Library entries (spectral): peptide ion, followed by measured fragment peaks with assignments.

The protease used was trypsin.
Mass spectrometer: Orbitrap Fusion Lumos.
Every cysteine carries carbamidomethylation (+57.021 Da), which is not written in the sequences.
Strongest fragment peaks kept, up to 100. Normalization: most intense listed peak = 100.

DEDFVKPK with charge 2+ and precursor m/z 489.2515
> 101.071:2.75
> 102.055:5.41 "imm. E"
> 105.066:3.51
> 110.071:3.53
> 113.233:1.60
> 114.192:1.25
> 120.081:9.72 "imm. F"
> 129.092:2.23
> 129.102:42.41 "y1-H2O"
> 130.086:2.95 "y1-NH3"
> 136.076:2.92
> 140.070:9.42
> 140.232:1.61
> 147.112:5.96 "y1"
> 152.783:1.57
> 157.133:1.64
> 168.065:7.50
> 172.062:2.00
> 173.016:1.78
> 173.128:2.17
> 175.119:12.71
> 181.061:17.64
> 185.093:8.51
> 199.071:11.10
> 201.123:4.14
> 203.102:69.53
> 211.771:1.72
> 212.102:2.08
> 213.088:2.61
> 215.139:3.55
> 215.812:1.65
> 216.099:2.93
> 217.081:57.67 "a2"
> 217.104:3.18
> 219.150:3.07
> 226.154:11.27 "y2-H2O"
> 227.066:3.07 "b2-H2O"
> 228.171:8.17
> 230.112:2.46
> 231.097:73.29
> 234.568:2.09
> 235.108:6.14
> 244.165:39.55 "y2"
> 245.076:32.32 "b2"
> 263.102:13.87
> 272.135:4.68
> 272.169:2.84
> 289.162:3.99
> 309.702:2.29 "y5++"
> 342.093:3.79 "b3-H2O"
> 354.252:2.48 "y3-H2O"
> 360.104:26.22 "b3"
> 362.171:6.39 "int. DFV"
> 367.214:2.29 "y6++"
> 372.260:23.05 "y3"
> 403.175:4.74
> 420.201:16.66
> 471.327:16.41 "y4"
> 472.203:3.01
> 479.180:2.94
> 507.170:3.97 "b4"
> 519.233:4.40
> 549.244:15.31
> 618.396:17.32 "y5"
> 619.256:4.49
> 632.319:3.44
> 636.276:94.04
> 731.351:4.05
> 732.339:3.20
> 733.425:42.60 "y6"
> 747.353:3.05
> 749.360:100.00
> 761.360:8.10
> 844.457:8.70 "y7-H2O"
> 860.397:2.41
> 878.400:7.65
> 969.929:2.06
ID confidence: near certain, 99%

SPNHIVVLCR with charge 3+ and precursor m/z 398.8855
> 102.055:3.24
> 110.071:7.87 "imm. H"
> 112.087:1.17 "imm. R-NH3"
> 116.016:3.15
> 129.102:1.23
> 131.118:5.59
> 133.043:23.17 "imm. C(cam)"
> 141.066:1.01
> 147.112:1.02
> 155.081:6.84
> 155.118:1.43
> 156.593:1.39
> 157.097:1.80 "a2"
> 157.133:9.05
> 158.092:3.23 "y1-NH3"
> 167.093:1.01
> 173.092:15.01
> 175.119:27.69 "y1"
> 183.076:9.05
> 183.113:3.29
> 185.128:2.38
> 185.165:63.04
> 195.089:2.46
> 201.087:19.98
> 201.122:9.11
> 204.080:4.72
> 212.103:1.04
> 213.160:13.17
> 220.622:2.18
> 223.155:1.68
> 229.117:15.14
> 232.075:3.14
> 235.082:2.13
> 246.126:1.95
> 251.175:3.91
> 252.110:3.76
> 252.145:2.45
> 254.150:2.93
> 274.121:6.24
> 295.151:3.53
> 296.160:4.36
> 300.155:10.77
> 312.180:7.95
> 314.171:4.21
> 318.122:4.64 "y2-NH3"
> 335.149:5.97 "y2"
> 342.201:3.83
> 345.159:4.19
> 349.161:7.43
> 352.172:5.06
> 365.183:7.75
> 369.199:27.91
> 392.697:6.30
> 408.199:4.36 "a4"
> 413.240:5.54
> 423.209:4.89
> 428.212:2.70
> 431.209:1.81 "y3-NH3"
> 436.193:7.15 "b4"
> 440.236:44.65
> 448.232:16.38 "y3"
> 456.189:1.89
> 462.248:4.12
> 493.263:1.66
> 494.247:4.60
> 497.195:2.14
> 511.273:67.14
> 521.281:2.15 "a5"
> 526.324:1.35
> 529.336:1.80
> 533.319:1.68
> 547.302:17.92 "y4"
> 549.282:5.72 "b5"
> 580.290:1.80
> 611.272:1.74
> 636.270:1.16
> 646.370:15.25 "y5"
> 648.353:3.35 "b6"
> 653.290:1.99
> 654.278:14.70
> 671.303:100.00
> 759.451:7.15 "y6"
> 767.365:1.49
> 784.387:27.81
> 838.401:1.05
> 855.426:17.16
> 896.516:1.10 "y7"
> 966.459:4.49
> 984.467:4.33
ID confidence: near certain, 99%

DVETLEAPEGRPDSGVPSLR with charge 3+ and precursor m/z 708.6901
> 102.055:1.47 "imm. E"
> 175.119:6.10 "y1"
> 185.092:1.44 "int. PS"
> 187.107:36.18 "a2"
> 187.142:2.79 "int. TL-CO"
> 195.076:1.89
> 213.087:5.49 "int. PD"
> 215.102:17.32 "b2"
> 215.137:2.47 "int. TL"
> 229.117:1.33 "int. VE"
> 231.097:2.56 "int. ET"
> 243.133:2.83 "int. LE"
> 280.165:2.39
> 308.160:2.25
> 312.156:1.23
> 326.171:2.85 "int. ETL-H2O"
> 344.144:7.09 "b3"
> 344.184:1.59 "int. ETL"
> 358.158:1.28
> 423.197:1.66
> 427.181:11.50 "b4-H2O"
> 428.283:1.30
> 440.224:1.03 "int. PEGR"
> 445.192:7.14 "b4"
> 455.267:3.72
> 456.245:1.67
> 472.286:5.29 "y4"
> 511.263:1.09
> 512.268:1.20
> 540.265:4.58 "b5-H2O"
> 558.276:1.41 "b5"
> 628.377:1.01 "y6"
> 640.307:1.72
> 652.305:2.13 "int. PEGRPD"
> 674.852:1.70 "y13-H2O++"
> 687.316:1.76 "b6"
> 715.409:18.46 "y7"
> 723.343:2.83
> 852.388:3.86
> 868.956:1.29
> 895.425:1.81
> 927.488:11.65 "y9"
> 947.468:1.42
> 965.463:1.37
> 966.478:1.47 "b19-H2O++"
> 1066.523:1.61
> 1067.513:1.10
> 1095.502:1.55
> 1123.581:1.48 "y11-NH3"
> 1140.609:19.81 "y11"
> 1269.653:1.80 "y12"
> 1349.672:1.92
> 1349.684:6.49 "y13-NH3"
> 1366.704:86.43 "y13"
> 1420.726:4.01 "y14-NH3"
> 1437.741:80.66 "y14"
> 1548.770:13.00 "y15-H2O"
> 1566.784:100.00 "y15"
> 1679.868:46.00 "y16"
> 1762.907:3.42 "y17-H2O"
> 1780.915:55.37 "y17"
> 1873.929:2.87
> 1891.948:9.46 "y18-H2O"
> 1909.955:35.08 "y18"
ID confidence: near certain, 99%

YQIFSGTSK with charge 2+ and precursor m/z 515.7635
> 119.049:2.10
> 120.081:4.86 "imm. F"
> 129.102:3.87 "y1-H2O"
> 130.086:1.85 "y1-NH3"
> 136.076:100.00 "imm. Y"
> 147.044:7.07
> 147.112:2.86 "y1"
> 164.070:1.26
> 175.119:1.11
> 181.060:2.97
> 181.097:43.29
> 196.144:1.07
> 197.128:1.82
> 202.086:2.00
> 214.155:1.84
> 216.134:2.97 "y2-H2O"
> 228.097:1.66 "int. SGT-H2O"
> 233.164:2.23 "int. IF-CO"
> 234.144:9.66 "y2"
> 235.107:2.10 "int. FS"
> 246.107:1.84 "int. SGT"
> 258.076:4.71
> 261.160:1.90 "int. IF"
> 264.133:3.09 "a2"
> 275.102:16.02 "b2-NH3"
> 292.129:47.90 "b2"
> 315.130:1.42
> 317.182:1.49 "y3-H2O"
> 335.191:6.21 "y3"
> 374.203:2.43 "y4-H2O"
> 375.165:2.29
> 392.213:10.79 "y4"
> 393.174:1.10 "int. FSGT"
> 405.213:2.53 "b3"
> 443.226:1.33
> 461.234:4.99 "y5-H2O"
> 462.198:1.11
> 479.245:27.81 "y5"
> 488.248:2.29
> 498.235:1.02
> 575.286:1.15
> 590.290:1.17
> 608.305:5.98 "y6-H2O"
> 626.313:51.90 "y6"
> 703.370:2.05
> 721.389:7.35 "y7-H2O"
> 739.397:79.39 "y7"
> 832.418:3.08
> 849.445:13.87 "y8-H2O"
> 850.429:28.03 "y8-NH3"
> 867.453:8.05 "y8"
> 996.469:2.12
ID confidence: near certain, 99%

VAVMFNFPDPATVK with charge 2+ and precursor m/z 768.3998
> 104.053:3.36 "imm. M"
> 120.081:5.33 "imm. F"
> 129.102:3.68 "y1-H2O"
> 130.086:3.07 "y1-NH3"
> 136.076:4.59
> 141.102:1.23 "int. PA-CO"
> 143.118:12.28 "a2"
> 147.113:8.32 "y1"
> 155.118:4.15
> 169.097:3.27 "int. PA"
> 171.113:41.28 "b2"
> 173.129:1.16
> 178.213:1.04
> 203.121:7.29 "int. VM-CO"
> 206.100:1.12
> 209.129:1.13
> 213.087:3.20 "int. PD"
> 221.128:5.21
> 225.159:14.09
> 227.103:1.65
> 231.117:5.80 "int. VM"
> 234.124:3.48 "int. FN-CO"
> 240.135:1.73
> 241.081:1.51
> 245.092:1.68
> 246.180:3.78 "y2"
> 249.123:3.58
> 251.126:12.63
> 259.092:4.32
> 262.118:12.18 "int. FN"
> 270.146:7.90 "int. PAT"
> 270.180:40.21 "b3"
> 279.116:6.99 "int. MF"
> 302.154:7.12 "int. AVM"
> 312.118:3.74
> 318.181:3.27
> 325.222:2.51
> 330.129:6.52
> 341.219:2.19
> 347.228:9.48 "y3"
> 351.203:6.21
> 369.213:5.00 "int. PATV"
> 372.226:8.07
> 378.184:5.72 "int. VMF"
> 381.177:5.70 "int. PDPA"
> 393.158:9.00 "int. MFN"
> 401.221:2.45 "b4"
> 409.186:2.85 "int. FNF"
> 421.227:2.14
> 432.224:1.87
> 439.219:4.50
> 447.199:3.06
> 449.218:5.25 "int. AVMF"
> 464.213:7.07
> 482.222:4.98 "int. PDPAT"
> 492.230:2.09 "int. VMFN"
> 497.307:6.83 "y5-H2O"
> 503.269:1.64
> 510.253:4.86
> 512.231:1.95
> 515.318:100.00 "y5"
> 528.244:2.36
> 540.227:1.88 "int. MFNF"
> 553.296:1.03
> 563.281:7.70
> 567.291:2.71
> 581.291:4.38 "int. PDPATV"
> 594.262:1.55
> 609.317:1.76
> 611.281:1.69
> 617.308:1.54
> 621.267:1.69
> 630.350:2.60 "y6"
> 639.292:3.37
> 645.305:1.05 "b6-NH3"
> 665.318:1.14
> 709.383:1.70 "y7-H2O"
> 710.366:1.56 "y7-NH3"
> 727.398:59.62 "y7"
> 749.419:2.26
> 750.329:1.94
> 751.331:2.20
> 856.465:1.29
> 857.446:1.13 "y8-NH3"
> 874.465:24.68 "y8"
> 971.479:5.82 "y9-NH3"
> 988.506:21.34 "y9"
> 990.494:3.41
> 991.547:1.42
> 999.479:1.12
> 1118.550:5.46
> 1135.576:28.42 "y10"
> 1217.642:1.57
> 1266.615:11.78 "y11"
> 1268.607:2.59
> 1365.675:1.00 "y12"
ID confidence: near certain, 99%

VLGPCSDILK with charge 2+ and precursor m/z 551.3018
> 110.071:1.03
> 120.081:1.12
> 127.086:7.15 "int. GP-CO"
> 129.102:5.08 "y1-H2O"
> 130.086:2.69 "y1-NH3"
> 133.043:1.93 "imm. C(cam)"
> 147.113:7.43 "y1"
> 155.081:3.81 "int. GP"
> 171.113:1.24 "int. LG"
> 185.165:42.07 "a2"
> 213.160:13.16 "b2"
> 258.090:1.97 "int. PC"
> 260.197:4.52 "y2"
> 270.180:3.18 "b3"
> 287.116:1.35
> 315.111:4.70 "int. GPC"
> 316.151:1.06 "int. SDI"
> 345.122:1.27 "int. PCS"
> 363.096:1.63 "int. CSD"
> 373.279:4.68 "y3"
> 460.149:6.38 "int. PCSD"
> 476.179:1.63 "int. CSDI"
> 488.306:2.47 "y4"
> 499.159:3.10
> 517.170:6.06
> 521.235:1.50
> 545.240:1.30
> 573.234:3.69 "int. PCSDI"
> 575.339:12.08 "y5"
> 585.237:1.32
> 602.258:3.67
> 612.242:3.31
> 630.253:8.95
> 676.379:1.97
> 686.318:1.48 "int. PCSDIL"
> 698.320:1.58
> 715.345:4.03
> 725.331:1.61
> 735.369:22.58 "y6"
> 743.338:6.33
> 775.445:1.40
> 832.421:55.03 "y7"
> 860.448:1.38
> 861.458:2.12
> 871.443:1.05
> 872.428:1.20
> 889.443:100.00 "y8"
> 965.504:1.26
> 1002.524:11.88 "y9"
> 1012.511:2.46
ID confidence: near certain, 99%